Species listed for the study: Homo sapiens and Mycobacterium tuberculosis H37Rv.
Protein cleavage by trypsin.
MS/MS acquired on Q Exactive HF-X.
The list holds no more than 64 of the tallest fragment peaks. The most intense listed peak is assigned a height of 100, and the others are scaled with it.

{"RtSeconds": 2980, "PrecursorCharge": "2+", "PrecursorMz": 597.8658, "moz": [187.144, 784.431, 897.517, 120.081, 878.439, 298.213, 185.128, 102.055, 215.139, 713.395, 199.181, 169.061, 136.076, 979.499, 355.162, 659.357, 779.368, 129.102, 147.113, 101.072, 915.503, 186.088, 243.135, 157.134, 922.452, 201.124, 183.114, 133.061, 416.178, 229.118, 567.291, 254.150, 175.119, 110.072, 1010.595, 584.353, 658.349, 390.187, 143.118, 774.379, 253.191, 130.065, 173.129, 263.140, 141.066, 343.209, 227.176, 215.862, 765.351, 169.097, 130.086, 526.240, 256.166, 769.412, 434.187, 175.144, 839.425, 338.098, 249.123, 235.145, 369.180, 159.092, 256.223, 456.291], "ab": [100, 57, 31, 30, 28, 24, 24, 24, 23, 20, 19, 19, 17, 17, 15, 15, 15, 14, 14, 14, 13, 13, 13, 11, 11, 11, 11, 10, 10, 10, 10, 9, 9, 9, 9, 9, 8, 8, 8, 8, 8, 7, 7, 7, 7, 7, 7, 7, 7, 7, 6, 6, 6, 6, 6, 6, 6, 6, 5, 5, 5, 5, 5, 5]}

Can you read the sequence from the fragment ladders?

The precursor at m/z 597.8658, charge 2+, has a neutral mass of 1193.717 Da.

Take water plus a proton (19.018) as the start and read the y series from the C-terminus:
y1 175.119: +156.101 = R
y3 343.209: +168.090 = possibly A + P (order not shown)
y4 456.291: +113.082 = L/I
y5 584.353: +128.062 = Q
y6 713.395: +129.042 = E
y7 784.431: +71.036 = A
y8 897.517: +113.086 = L/I
y9 1010.595: +113.078 = L/I
What is left from the last y ion to MH+: 184.13 = possibly A + L/I (order not shown)

For the b series, read from the N-terminus and start from a proton (1.007):
b2 185.128: +184.121 = possibly A + L/I (order not shown)
b3 298.213: +113.085 = L/I

What the steps support is [184.121 Da]LLAEQL[168.090 Da]R; they leave the rest open. Each L may be isoleucine.

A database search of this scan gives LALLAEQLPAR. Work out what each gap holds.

Gap 184.121 -> LA (184.121)
Gap 168.090 -> PA (168.090)
Total: 1193.713 Da calculated, 1193.717 Da from the precursor.

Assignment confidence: 99%
Fragment matches: y1+ 175.12, y3+ 343.21, y4+ 456.29, y5+ 584.35, y6+ 713.40, y7+ 784.43, y8+ 897.52, y9+ 1010.60, b2+ 185.13, b3+ 298.21, a2+ 157.13, immonium Q 101.07, immonium E 102.06